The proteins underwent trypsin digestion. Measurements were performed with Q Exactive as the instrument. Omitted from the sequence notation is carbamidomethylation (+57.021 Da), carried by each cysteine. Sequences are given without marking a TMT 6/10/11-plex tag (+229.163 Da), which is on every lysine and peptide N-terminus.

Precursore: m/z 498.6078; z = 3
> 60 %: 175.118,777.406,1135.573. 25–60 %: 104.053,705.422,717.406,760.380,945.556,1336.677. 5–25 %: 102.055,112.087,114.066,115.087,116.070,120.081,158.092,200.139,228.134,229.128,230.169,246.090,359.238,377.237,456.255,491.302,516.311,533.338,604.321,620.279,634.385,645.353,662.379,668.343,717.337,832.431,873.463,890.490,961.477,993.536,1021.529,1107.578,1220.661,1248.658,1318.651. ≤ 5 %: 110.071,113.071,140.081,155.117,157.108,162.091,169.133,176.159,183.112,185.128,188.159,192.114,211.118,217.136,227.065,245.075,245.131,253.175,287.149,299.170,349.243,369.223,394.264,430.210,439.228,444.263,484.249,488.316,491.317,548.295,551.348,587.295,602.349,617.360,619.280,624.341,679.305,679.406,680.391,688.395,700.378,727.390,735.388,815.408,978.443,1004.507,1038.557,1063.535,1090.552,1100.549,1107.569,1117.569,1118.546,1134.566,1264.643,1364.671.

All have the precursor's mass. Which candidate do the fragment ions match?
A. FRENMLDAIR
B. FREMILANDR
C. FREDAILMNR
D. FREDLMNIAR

Answer: D
Compare the matched b and y ions: 9 for A, 7 for B, 9 for C and 15 for D.

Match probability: 99%
What each peak is: b4 (777.41), y1 (175.12), b7 (1135.57), b4-NH3 (760.38), y6 (717.41), imm M (104.05), y5 (604.32), y1-NH3 (158.09), b6 (1021.53), a7 (1107.58), b5 (890.49), a3 (634.39), imm R-NH3 (112.09), b2 (533.34), y2-NH3 (229.13), y3 (359.24), b5-NH3 (873.46), imm F (120.08), a8 (1220.66), b2-NH3 (516.31), b3 (662.38), b3-NH3 (645.35), b8 (1248.66), int(MN) (246.09), int(NI-CO) (200.14), whole tag (230.17), y4-NH3 (456.26), b1 (377.24), a6 (993.54), y7 (832.43), imm E (102.06), y8 (961.48), int(NI) (228.13), y9-NH3 (1100.55), y1-H2O (157.11), y5-NH3 (587.30), int(LM) (245.13), int(IA) (185.13), a1 (349.24), y7-NH3 (815.41), y9 (1117.57), int(NIA) (299.17), b6-NH3 (1004.51), int(ED) (245.08), b7-NH3 (1118.55), int(LM-CO) (217.14), y6-NH3 (700.38), int(MNIA) (430.21), int(ED-H2O) (227.07)